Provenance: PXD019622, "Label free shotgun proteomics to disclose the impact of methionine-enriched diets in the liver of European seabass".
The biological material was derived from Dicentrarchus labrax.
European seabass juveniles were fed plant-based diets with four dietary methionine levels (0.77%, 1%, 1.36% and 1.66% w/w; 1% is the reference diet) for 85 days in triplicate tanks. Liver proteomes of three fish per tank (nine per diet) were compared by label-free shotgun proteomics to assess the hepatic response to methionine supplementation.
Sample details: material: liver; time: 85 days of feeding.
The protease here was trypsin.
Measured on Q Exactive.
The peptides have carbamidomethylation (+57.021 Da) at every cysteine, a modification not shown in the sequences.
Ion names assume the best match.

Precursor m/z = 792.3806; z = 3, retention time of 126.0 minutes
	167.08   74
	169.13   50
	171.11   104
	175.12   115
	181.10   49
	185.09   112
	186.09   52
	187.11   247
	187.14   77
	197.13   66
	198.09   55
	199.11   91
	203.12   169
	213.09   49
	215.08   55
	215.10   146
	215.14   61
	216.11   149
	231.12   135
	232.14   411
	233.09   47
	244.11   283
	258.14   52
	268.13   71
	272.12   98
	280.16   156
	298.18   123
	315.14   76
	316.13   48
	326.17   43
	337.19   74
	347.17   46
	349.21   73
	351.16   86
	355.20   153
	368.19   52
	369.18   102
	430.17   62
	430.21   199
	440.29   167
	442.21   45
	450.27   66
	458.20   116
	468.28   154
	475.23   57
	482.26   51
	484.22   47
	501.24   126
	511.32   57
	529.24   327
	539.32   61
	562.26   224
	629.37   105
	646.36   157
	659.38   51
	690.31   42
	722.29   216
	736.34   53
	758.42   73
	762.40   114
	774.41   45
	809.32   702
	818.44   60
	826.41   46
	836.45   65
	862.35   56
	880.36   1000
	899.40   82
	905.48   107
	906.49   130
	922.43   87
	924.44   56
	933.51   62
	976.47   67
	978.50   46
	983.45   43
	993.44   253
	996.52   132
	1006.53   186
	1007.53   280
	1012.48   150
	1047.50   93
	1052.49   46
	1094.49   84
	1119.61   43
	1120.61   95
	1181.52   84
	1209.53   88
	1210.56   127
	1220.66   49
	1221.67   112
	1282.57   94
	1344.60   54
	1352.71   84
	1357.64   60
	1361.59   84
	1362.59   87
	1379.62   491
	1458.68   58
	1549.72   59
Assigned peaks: 167.08 = int PS-H2O, 171.11 = int IG, 175.12 = y1, 181.10 = int PT-H2O, 185.09 = int PS, 187.11 = a2, 187.14 = int TI-CO, 197.13 = int TI-H2O, 199.11 = int PT, 215.10 = b2, 215.14 = int TI, 216.11 = int GW-CO, 232.14 = y2, 244.11 = int GW, 258.14 = int SIG, 272.12 = b3, 280.16 = int PSI-H2O, 298.18 = int PSI, 315.14 = int GWA, 347.17 = y3, 355.20 = int PSIG, 430.21 = a4, 442.21 = int WAPS, 458.20 = b4, 468.28 = int PSIGL, 475.23 = y4, 501.24 = a5, 529.24 = b5, 562.26 = y5, 690.31 = y13++, 722.29 = y6, 809.32 = y7, 826.41 = b8, 862.35 = y8-H2O, 880.36 = y8, 978.50 = b10-H2O, 993.44 = y9, 996.52 = b10, 1094.49 = y10, 1181.52 = y11, 1282.57 = y12, 1362.59 = y13-NH3, 1379.62 = y13, 1549.72 = y15
Rank 1: DVGWAPSIGLPTSTIASCSQDGR [high, 99%]
PTMs: only the fixed ones
Explained intensity: 61%
Source protein: Protein SEC13 homolog (sec13, A0A8P4JZ75)
Position in protein: 242-264
Species: Dicentrarchus labrax
Measured neutral mass: 2374.120 Da
Order not shown by the fragments: D1-V2, P6-I8, G9-L10
Probable second peptide in the scan: AGANVMQTFTFYASDDKLENR [z=3] - 659.38 = y5, 774.41 = y6, 976.47 = y8, 1047.50 = y9, 1210.56 = y10, 1357.64 = y11, 1458.68 = y12